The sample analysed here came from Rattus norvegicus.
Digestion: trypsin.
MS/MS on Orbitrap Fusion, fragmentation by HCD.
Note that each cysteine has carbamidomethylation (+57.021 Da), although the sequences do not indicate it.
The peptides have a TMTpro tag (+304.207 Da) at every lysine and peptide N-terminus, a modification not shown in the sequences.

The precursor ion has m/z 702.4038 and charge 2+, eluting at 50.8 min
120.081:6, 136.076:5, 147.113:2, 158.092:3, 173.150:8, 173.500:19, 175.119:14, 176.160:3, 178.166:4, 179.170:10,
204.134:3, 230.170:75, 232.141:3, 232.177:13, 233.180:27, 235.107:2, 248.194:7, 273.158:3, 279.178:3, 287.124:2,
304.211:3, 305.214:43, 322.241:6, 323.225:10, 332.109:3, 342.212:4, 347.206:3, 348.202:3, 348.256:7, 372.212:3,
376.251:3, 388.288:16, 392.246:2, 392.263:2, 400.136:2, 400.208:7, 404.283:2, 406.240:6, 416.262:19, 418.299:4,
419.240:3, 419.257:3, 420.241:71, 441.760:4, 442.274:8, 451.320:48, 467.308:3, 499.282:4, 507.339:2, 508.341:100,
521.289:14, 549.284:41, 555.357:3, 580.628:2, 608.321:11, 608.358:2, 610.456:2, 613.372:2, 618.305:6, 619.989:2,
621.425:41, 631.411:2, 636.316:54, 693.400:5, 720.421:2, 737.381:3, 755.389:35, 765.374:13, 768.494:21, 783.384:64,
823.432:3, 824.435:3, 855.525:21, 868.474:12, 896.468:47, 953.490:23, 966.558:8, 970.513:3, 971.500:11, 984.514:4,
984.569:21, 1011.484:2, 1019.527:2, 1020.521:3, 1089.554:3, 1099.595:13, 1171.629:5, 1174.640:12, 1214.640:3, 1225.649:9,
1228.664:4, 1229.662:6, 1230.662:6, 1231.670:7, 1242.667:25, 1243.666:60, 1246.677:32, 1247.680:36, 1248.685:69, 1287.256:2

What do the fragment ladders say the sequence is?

Precursor m/z 702.4038, charge 2+, neutral mass 1402.793 Da.

Series: y; read from: C-terminus; start: water plus a proton (19.018):
y1 451.320: +432.302 = K(+304.21)
y2 508.341: +57.021 = G
y3 621.425: +113.084 = L/I
y4 768.494: +147.069 = F
y5 855.525: +87.031 = S
y6 984.569: +129.044 = E
Intact peptide (MH+) less the final y ion: 419.23 = D with the terminal +304.21

The b series is read from the N-terminus and starts from a proton (1.007):
b1 420.241: +419.234 = D with the terminal +304.21
b2 549.284: +129.043 = E
b3 636.316: +87.032 = S
b4 783.384: +147.068 = F
b5 896.468: +113.084 = L/I
b6 953.490: +57.022 = G
Delta (MH+ - H2O - last b): 432.30 = K(+304.21)

DESFLGK is the matched peptide, and its calculated mass is 1402.795 Da. Note that the steps do not separate L from I.

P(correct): 99%
Ions assigned: 451.320 = y1 | 508.341 = y2 | 621.425 = y3 | 768.494 = y4 | 855.525 = y5 | 984.569 = y6 | 420.241 = b1 | 549.284 = b2 | 636.316 = b3 | 783.384 = b4 | 896.468 = b5 | 953.490 = b6 | 419.257 = y5-H2O++ | 966.558 = y6-H2O | 618.305 = b3-H2O | 765.374 = b4-H2O | 392.246 = a1 | 521.289 = a2 | 608.321 = a3 | 755.389 = a4 | 868.474 = a5 | 693.400 = precursor-H2O++ | 235.107 = internal-SF | 120.081 = imm F | 305.214 = intact tag